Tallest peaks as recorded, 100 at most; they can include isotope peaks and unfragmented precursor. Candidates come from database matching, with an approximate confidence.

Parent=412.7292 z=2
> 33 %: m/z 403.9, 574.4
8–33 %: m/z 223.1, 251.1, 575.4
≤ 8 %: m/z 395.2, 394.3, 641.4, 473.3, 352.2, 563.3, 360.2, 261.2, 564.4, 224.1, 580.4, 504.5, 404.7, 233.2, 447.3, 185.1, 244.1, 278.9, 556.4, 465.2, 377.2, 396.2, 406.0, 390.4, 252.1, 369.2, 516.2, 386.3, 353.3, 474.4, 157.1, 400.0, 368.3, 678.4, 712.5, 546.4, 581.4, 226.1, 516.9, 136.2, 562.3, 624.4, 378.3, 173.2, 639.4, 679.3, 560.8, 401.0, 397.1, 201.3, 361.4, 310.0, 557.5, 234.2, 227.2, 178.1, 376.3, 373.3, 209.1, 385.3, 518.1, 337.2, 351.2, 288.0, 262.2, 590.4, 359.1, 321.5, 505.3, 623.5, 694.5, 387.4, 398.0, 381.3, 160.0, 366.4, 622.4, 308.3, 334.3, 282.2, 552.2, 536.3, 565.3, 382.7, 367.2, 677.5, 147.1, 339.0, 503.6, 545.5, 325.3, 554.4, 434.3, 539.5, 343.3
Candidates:
- SYTLVNK 0.99
Formula: C37H61N9O12 | Explained intensity: 73%
Ion assignments:
261.2 y(2)
360.2 y(3)
473.3 y(4)
574.4 y(5)
251.1 b(2)
352.2 b(3)
564.4 b(5)
223.1 a(2)
403.9 parent-H2O^2
353.3 b(3)+i
361.4 y(3)+i
474.4 y(4)+i
565.3 b(5)+i
575.4 y(5)+i

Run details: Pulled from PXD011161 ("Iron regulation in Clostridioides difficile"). The sample originates from Clostridioides difficile 050-P50-2011. Protease: trypsin. For these measurements the instrument was LTQ Orbitrap Elite and fragmentation was done by CID. MS2 resolution: low (0.5 m/z tolerance).